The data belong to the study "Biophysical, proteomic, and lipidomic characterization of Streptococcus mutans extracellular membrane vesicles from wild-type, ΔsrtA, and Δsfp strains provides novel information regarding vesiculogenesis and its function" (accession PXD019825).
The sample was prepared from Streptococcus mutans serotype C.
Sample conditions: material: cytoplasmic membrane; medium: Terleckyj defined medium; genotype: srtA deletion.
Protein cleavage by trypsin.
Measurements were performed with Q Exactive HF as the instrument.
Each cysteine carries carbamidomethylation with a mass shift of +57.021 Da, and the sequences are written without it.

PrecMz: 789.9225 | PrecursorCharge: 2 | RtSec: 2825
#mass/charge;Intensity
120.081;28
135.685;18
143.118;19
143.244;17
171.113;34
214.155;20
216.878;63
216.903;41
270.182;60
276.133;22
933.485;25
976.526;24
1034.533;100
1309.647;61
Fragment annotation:
ion	m/z
immonium F	120.081
a(2)	143.118
b(2)	171.113
b(3)	270.182
internal FQ	276.133
y(8)	933.485
y(9)	1034.533
y(11)	1309.647
Interpretation: GLVFQTTDEEALKK, probable, 90%
Modified residues: none
Theoretical neutral mass: 1577.8301 Da
Precursor mass error: +0.2 ppm
Matched intensity: 66%
Protein: Tyrosine--tRNA ligase (tyrS, Q8DS44)
Position in protein: 11-24
Species: Streptococcus mutans
Precursor neutral mass: 1577.830 Da